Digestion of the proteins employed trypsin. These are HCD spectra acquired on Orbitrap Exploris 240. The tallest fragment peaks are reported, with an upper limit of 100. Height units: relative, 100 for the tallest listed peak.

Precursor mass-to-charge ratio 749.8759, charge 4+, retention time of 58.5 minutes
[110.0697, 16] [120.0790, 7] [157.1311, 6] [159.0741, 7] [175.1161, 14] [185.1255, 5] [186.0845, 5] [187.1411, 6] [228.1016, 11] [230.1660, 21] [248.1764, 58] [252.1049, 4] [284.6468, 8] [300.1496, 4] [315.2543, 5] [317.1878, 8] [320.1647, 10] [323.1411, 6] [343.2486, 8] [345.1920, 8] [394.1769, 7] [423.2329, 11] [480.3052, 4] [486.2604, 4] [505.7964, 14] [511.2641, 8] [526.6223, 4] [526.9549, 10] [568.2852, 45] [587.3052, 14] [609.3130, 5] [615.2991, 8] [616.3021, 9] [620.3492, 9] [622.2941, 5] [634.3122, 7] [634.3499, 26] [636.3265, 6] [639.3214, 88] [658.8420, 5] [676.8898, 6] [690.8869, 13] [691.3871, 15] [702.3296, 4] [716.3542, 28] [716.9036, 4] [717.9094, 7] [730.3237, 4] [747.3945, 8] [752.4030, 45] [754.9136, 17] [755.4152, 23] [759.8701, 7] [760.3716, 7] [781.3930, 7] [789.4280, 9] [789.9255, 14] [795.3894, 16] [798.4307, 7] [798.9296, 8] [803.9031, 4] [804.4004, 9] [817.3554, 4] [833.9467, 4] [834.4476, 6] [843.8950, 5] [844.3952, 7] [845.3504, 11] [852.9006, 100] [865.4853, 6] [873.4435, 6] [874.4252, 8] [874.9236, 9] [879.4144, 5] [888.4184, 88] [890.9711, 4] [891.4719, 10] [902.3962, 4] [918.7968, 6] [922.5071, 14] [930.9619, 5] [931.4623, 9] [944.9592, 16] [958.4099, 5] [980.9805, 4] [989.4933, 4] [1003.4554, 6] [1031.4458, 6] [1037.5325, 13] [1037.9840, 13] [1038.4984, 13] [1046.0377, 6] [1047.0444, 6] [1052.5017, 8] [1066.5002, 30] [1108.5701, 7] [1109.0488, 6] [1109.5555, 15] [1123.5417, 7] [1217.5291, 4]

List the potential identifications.
[TMT6plex]-DTSTIGQERVDSAN[Deamidated]ALAN[Deamidated]GLIAGGHAAR
Match probability: 99%

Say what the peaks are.
imm. H 110.0697
int AL-CO 157.1311
int SA 159.0741
y1 175.1161
int AL 185.1255
int GQ 186.0845
intact tag 230.1660
int GGH 252.1049
y6(2+) 284.6468
int N[Deamidated]AL 300.1496
y3 317.1878
y7(2+) 320.1647
int AGGH 323.1411
b1 345.1920
y5 511.2641
y6 568.2852
b9(2+) 609.3130
b4-H2O 616.3021
y7-NH3 622.2941
b4 634.3122
y7 639.3214
b10(2+) 658.8420
b11(2+) 716.3542
b5 747.3945
y8 752.4030
b12(2+) 759.8701
b12(2+) M+1 760.3716
b13(2+) 795.3894
b14-H2O(2+) 843.8950
b14-NH3(2+) 844.3952
b14(2+) 852.9006
y9 865.4853
b15-H2O(2+) 879.4144
b15(2+) 888.4184
y10 922.5071
b16(2+) 944.9592
y11 1037.5325
b18(2+) 1037.9840
b19(2+) 1066.5002
y12 1108.5701

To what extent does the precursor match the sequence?
Since the calculated m/z is 749.8863, the error works out to -13.9 ppm.

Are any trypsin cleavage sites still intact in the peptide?
1 skipped, after R9.

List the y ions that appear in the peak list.
y1, y3, y5, y6, y7, y8, y9, y10, y11 and y12.

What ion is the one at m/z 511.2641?
The peak at m/z 511.2641 is the ion y5, which here means the last 5 residues (GHAAR), charge 1+.